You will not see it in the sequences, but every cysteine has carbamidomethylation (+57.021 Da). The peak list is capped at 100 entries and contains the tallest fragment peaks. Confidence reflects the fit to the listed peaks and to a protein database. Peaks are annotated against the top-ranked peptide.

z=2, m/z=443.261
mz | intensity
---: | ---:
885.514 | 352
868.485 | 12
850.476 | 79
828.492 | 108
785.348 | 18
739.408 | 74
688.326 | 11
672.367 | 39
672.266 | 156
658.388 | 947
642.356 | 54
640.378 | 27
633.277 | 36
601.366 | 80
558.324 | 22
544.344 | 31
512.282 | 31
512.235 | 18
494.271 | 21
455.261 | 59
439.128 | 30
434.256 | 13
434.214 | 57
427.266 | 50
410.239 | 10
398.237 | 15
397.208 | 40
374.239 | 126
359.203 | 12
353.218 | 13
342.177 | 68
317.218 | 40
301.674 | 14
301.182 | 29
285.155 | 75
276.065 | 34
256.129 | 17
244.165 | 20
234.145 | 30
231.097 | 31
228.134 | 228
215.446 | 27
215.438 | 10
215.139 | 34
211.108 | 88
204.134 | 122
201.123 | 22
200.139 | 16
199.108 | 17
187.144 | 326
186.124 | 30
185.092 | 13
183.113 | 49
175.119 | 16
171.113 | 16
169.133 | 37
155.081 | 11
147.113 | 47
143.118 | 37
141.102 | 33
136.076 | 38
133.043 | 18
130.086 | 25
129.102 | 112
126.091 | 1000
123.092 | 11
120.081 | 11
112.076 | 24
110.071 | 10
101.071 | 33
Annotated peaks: imm(Q) 101.071 | y1-H2O 129.102 | y1-NH3 130.086 | a2 143.118 | y1 147.113 | b2 171.113 | y2-H2O 186.124 | a3 200.139 | y2 204.134 | b3 228.134 | b4 285.155 | y3 317.218 | b5 342.177 | int GVQL 398.237 | y4-H2O 427.266 | parent-H2O 2+ 434.256 | y5 544.344 | y6 601.366 | y7 658.388 | b9 739.408 | parent 885.514
Top candidate: IGGGGVQLGK (98%)
Elemental formula: C38H68N12O12; Calculated monoisotopic mass: 884.5080 Da; Explained intensity: 45%; Bond coverage: 7 of 9; Neutral mass: 884.507 Da; Residues whose order the peaks leave open: I1-G2, V6-Q7

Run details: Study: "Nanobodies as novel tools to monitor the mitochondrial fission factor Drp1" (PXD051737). The analysed material came from Homo sapiens. Sample details: strain: U2OS; material: cell lysate pull-down (bound fraction); extract: nanotrap immunoprecipitation. The protease here was trypsin. Analysis was carried out on Q Exactive HF. Fragments with a clear isotope pattern were recalculated as singly charged ions.